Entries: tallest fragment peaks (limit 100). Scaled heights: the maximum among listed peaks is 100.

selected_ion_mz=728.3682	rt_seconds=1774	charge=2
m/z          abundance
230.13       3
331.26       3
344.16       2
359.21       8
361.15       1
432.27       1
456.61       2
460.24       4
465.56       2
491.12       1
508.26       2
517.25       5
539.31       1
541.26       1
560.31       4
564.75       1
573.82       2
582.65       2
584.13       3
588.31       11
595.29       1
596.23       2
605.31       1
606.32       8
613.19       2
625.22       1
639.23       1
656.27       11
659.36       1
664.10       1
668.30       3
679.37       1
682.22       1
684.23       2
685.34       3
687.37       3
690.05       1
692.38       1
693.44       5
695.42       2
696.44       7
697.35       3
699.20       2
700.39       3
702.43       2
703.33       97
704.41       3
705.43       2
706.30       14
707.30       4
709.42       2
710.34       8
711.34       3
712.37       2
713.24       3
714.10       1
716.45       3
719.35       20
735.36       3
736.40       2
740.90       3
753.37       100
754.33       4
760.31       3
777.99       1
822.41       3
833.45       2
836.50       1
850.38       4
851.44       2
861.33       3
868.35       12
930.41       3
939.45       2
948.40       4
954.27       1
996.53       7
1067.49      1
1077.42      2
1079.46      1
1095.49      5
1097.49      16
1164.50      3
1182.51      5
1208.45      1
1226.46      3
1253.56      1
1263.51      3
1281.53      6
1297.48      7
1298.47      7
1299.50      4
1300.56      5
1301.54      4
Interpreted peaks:
* 696.44 = y(6)
* 753.37 = y(7)
* 868.35 = y(8)
* 939.45 = y(9)
* 996.53 = y(10)
* 1097.49 = y(11)
* 359.21 = b(1)
* 460.24 = b(2)
* 517.25 = b(3)
* 588.31 = b(4)
* 703.33 = b(5)
* 760.31 = b(6)
* 861.33 = b(7)
* 948.40 = b(8)
* 1095.49 = b(9)
* 1182.51 = b(10)
* 1281.53 = b(11)
* 735.36 = y(7)-H2O
* 850.38 = y(8)-H2O
* 685.34 = b(5)-H2O
* 930.41 = b(8)-H2O
* 1164.50 = b(10)-H2O
* 1263.51 = b(11)-H2O
* 331.26 = a(1)
* 560.31 = a(4)
* 719.35 = precursor-H2O++
* 697.35 = y(6) isotope
* 704.41 = b(5) isotope
* 754.33 = y(7) isotope
Candidate: (tmt)-ETGAN(deam)GTSFSVR (prob. 99%)
Formula: C58[13C]4H99N16[15N]O23; Share of listed intensity explained: 66%; Backbone bonds with an ion: 11 of 11; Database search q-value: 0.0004; Organism: Homo sapiens

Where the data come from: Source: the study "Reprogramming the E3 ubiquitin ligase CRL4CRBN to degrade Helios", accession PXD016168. Material from Homo sapiens was analysed. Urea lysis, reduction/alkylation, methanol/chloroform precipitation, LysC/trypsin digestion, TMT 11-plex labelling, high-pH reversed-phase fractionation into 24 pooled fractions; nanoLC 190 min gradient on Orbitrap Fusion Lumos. Recorded for this sample: run type: fraction series; strain: Jurkat; material: cells; health: T-cell acute lymphoblastic leukemia cell line; time: 4 hours; tmt channels: vehicle (DMSO) x3, ALV1 1 µM, ALV2 1 µM; fraction: 5. Cleavage enzyme: trypsin. Run on Orbitrap Fusion Lumos, fragmented with CID. MS2 resolution: low (0.5 m/z tolerance).